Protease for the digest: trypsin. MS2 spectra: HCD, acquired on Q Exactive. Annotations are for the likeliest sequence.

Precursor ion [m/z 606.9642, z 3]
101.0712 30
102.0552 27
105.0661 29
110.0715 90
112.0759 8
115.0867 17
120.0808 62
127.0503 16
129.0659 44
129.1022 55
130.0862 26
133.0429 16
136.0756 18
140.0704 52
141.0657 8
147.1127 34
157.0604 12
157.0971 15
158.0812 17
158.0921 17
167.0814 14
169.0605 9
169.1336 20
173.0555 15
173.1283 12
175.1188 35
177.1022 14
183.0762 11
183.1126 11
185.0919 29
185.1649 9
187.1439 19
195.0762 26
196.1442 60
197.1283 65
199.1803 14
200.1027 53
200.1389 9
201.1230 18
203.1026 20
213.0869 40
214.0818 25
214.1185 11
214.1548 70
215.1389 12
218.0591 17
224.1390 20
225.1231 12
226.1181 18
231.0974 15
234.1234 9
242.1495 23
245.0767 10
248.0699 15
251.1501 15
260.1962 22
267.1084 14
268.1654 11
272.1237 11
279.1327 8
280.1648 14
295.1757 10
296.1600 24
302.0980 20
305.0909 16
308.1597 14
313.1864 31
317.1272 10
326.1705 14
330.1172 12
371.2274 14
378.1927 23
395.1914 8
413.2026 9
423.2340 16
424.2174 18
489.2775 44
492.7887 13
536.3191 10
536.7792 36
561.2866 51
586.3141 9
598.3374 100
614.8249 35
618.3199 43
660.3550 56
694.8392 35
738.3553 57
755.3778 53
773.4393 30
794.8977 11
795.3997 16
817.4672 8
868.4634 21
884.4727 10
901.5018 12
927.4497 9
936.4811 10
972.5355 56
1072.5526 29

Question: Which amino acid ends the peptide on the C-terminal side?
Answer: Arginine [R].

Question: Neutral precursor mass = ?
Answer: 1817.871 Da, calculated as (m/z − 1.00728) × 3.

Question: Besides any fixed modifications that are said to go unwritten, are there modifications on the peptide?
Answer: Yes. Mods: carbamidomethylation on C5.

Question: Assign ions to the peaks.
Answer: 102.0552 -> a1, 110.0715 -> immonium H, 120.0808 -> immonium F, 133.0429 -> immonium C(cam), 158.0921 -> y1-17, 175.1188 -> y1, 203.1026 -> a2, 213.0869 -> b2-18, 214.1185 -> int(GVG), 231.0974 -> b2, 305.0909 -> int(SC(cam)G), 317.1272 -> int(C(cam)GV), 326.1705 -> b3-18, 378.1927 -> y7^2+, 413.2026 -> b4-18, 489.2775 -> y5, 536.7792 -> y10^2+, 586.3141 -> y11^2+, 614.8249 -> y12^2+, 618.3199 -> y6, 694.8392 -> y13^2+, 738.3553 -> y14^2+, 755.3778 -> y7, 794.8977 -> y15^2+, 795.3997 -> y15^2+ M+1, 868.4634 -> y8, 1072.5526 -> y10

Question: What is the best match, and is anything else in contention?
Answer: ETLSC(cam)GVGFLHEGTGVR - 99%
Likely interfering peptide: QIAQIVGDELK (2+), giving 147.1127 -> y1, 242.1495 -> b2, 260.1962 -> y2, 313.1864 -> b3, 561.2866 -> y5, 660.3550 -> y6, 773.4393 -> y7, 901.5018 -> y8, 972.5355 -> y9